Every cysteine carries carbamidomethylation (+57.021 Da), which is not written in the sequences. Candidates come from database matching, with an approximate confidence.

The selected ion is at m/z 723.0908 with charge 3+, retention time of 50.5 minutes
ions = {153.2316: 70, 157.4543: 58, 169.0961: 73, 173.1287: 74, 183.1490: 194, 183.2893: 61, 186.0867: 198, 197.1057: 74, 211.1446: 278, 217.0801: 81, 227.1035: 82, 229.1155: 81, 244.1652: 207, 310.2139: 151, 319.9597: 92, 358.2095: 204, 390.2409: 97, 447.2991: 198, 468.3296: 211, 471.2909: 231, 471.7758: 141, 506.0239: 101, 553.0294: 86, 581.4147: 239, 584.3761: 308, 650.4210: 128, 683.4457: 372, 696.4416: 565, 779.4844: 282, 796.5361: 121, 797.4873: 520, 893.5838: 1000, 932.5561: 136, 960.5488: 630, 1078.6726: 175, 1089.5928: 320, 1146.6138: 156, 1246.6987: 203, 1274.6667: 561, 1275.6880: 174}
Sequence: RLVVIDTYEGQPLVLINPK (firm, 99%)
Mods: none
Precursor mass error: +4.3 ppm
Share of listed intensity explained: 86%
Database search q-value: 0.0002
Annotation: 183.1490: int PL-28, 186.0867: int GQ, 211.1446: int PL, 217.0801: int DT, 244.1652: y2, 310.2139: int PLV, 358.2095: y3, 390.2409: b7-18^2, 447.2991: y8^2, 468.3296: b4, 471.2909: y4, 471.7758: b8-18^2, 581.4147: b5, 584.3761: y5, 650.4210: int PLVLIN, 683.4457: y6, 696.4416: b6, 779.4844: b7-18, 796.5361: y7, 797.4873: b7, 893.5838: y8, 932.5561: a8, 960.5488: b8, 1078.6726: y10, 1089.5928: b9, 1146.6138: b10, 1274.6667: b11

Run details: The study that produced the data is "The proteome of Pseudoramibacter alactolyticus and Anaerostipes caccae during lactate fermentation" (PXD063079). Species in the dataset: Anaerostipes caccae and Pseudoramibacter alactolyticus. The sample: material: cells; time: mid-exponential phase. Enzyme used for proteolysis: trypsin. Spectra were acquired by HCD fragmentation; the instrument was Q Exactive.